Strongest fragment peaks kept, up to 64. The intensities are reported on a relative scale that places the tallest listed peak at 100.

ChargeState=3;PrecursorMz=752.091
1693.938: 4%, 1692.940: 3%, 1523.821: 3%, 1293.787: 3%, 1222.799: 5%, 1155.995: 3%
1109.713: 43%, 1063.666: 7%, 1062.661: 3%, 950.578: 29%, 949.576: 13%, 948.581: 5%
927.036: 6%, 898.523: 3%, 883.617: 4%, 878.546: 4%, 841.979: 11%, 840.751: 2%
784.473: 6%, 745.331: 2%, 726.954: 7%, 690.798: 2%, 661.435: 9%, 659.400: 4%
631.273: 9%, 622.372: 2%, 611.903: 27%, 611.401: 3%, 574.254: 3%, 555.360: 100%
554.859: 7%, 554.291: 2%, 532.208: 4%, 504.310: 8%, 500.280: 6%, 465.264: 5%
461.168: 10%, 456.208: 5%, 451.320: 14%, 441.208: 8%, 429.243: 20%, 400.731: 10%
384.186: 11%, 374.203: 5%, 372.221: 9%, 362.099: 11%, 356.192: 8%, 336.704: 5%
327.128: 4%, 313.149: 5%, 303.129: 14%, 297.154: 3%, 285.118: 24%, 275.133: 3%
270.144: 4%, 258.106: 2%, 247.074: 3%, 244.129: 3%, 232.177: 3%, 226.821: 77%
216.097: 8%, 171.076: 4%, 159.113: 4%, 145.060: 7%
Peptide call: SGASVGIDDMVIPEK(tmtpro)K(tmtpro) (very strong, 99%)
Modifications: a TMTpro tag on K15 and a TMTpro tag on K16 | Intensity explained: 53% | Bond coverage: 13 of 15 | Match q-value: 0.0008
Matched peaks: 451.320 y_1, 883.617 y_2, 1109.713 y_4, 555.360 y_4++, 1222.799 y_5, 611.903 y_5++, 661.435 y_6++, 726.954 y_7++, 784.473 y_8++, 841.979 y_9++, 898.523 y_10++, 927.036 y_11++, 145.060 b_2, 216.097 b_3, 303.129 b_4, 285.118 b_4-H2O, 384.186 b_5-H2O, 441.208 b_6-H2O, 554.291 b_7-H2O, 275.133 a_4, 244.129 internal SVG, 247.074 internal DM, 362.099 internal DDM, 461.168 internal DDMV, 659.400 internal PEK(tmtpro)

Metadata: Proteins were cut into peptides with trypsin. Acquired on Orbitrap Fusion Lumos.